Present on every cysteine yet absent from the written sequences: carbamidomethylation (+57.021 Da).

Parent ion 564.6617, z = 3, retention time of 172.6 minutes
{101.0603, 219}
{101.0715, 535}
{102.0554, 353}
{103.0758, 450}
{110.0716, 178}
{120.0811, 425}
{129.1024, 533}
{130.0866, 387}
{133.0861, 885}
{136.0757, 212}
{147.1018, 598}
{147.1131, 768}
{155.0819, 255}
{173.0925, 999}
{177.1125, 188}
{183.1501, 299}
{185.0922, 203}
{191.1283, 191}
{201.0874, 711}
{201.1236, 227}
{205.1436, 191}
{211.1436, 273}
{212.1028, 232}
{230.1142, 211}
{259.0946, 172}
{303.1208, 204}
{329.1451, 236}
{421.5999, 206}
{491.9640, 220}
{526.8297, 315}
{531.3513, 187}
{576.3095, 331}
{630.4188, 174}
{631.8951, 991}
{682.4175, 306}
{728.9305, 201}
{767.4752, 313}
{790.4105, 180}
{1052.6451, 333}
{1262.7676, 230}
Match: AEQTPLTALHVASLIK
Conf.: 99%
Error: +0.9 ppm | Source protein: Aldehyde dehydrogenase 1A1 (ALDH1A1, P00352) | Taxon: Homo sapiens | Residues whose order the peaks leave open: A1-E2, P5-L6, T7-L9, A12-I15
Peak annotations: 101.0715 = Imm-Q | 102.0554 = Imm-E | 110.0716 = Imm-H | 129.1024 = y1-H2O | 130.0866 = y1-NH3 | 147.1131 = y1 | 173.0925 = a2 | 183.1501 = PL-CO internal | 201.0874 = b2 | 201.1236 = SL internal | 211.1436 = PL internal | 212.1028 = QT-H2O internal | 230.1142 = QT internal | 329.1451 = b3 | 526.8297 = y10^2 | 531.3513 = y5 | 630.4188 = y6 | 631.8951 = y12^2 | 682.4175 = y13^2 | 767.4752 = y7 | 1052.6451 = y10 | 1262.7676 = y12

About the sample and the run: Origin (species): Homo sapiens. Sample conditions: method: Q Exactive, LC-MS/MS. Precursor fragmentation: HCD.